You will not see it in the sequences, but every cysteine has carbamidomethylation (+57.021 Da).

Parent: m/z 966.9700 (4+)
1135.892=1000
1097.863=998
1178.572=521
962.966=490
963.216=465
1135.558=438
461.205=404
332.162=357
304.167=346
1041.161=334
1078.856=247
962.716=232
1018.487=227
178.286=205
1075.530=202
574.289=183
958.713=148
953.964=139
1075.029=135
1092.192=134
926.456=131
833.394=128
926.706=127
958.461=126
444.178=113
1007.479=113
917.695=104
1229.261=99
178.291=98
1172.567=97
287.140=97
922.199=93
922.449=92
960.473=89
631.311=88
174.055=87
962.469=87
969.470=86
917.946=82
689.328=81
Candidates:
#1 W(+31.99)LELGLTDEEKQNQLEQLAEQYDELKHEFEK (confidence 40%)
Measured neutral mass: 3863.851 Da
Fragment assignments:
m/z 1135.89: y28+++ 13C
m/z 1097.86: y27+++
m/z 1178.57: y29+++
m/z 962.97: prec-NH3++++ 13C
m/z 963.22: prec-NH3++++ 13C2
m/z 1135.56: y28+++
m/z 461.21: b3
m/z 332.16: b2
m/z 304.17: a2
m/z 1041.16: y25+++
m/z 1078.86: y26+++
m/z 962.72: prec-NH3++++
m/z 1018.49: y16++
m/z 1075.53: y17++ 13C
m/z 574.29: b4
m/z 953.96: y15++
m/z 1075.03: y17++
m/z 833.39: y13++
m/z 1007.48: y24+++
m/z 960.47: b8
m/z 631.31: b5
m/z 962.47: prec-H2O++++
m/z 689.33: y5

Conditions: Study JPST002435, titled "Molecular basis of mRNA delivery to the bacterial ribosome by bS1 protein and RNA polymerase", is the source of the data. The origin of the sample is Escherichia coli. Recorded for this sample: fraction: peptide SEC fraction 6. Cleaved with trypsin. The mass spectrometer used was Orbitrap Fusion Lumos, with HCD as the fragmentation method.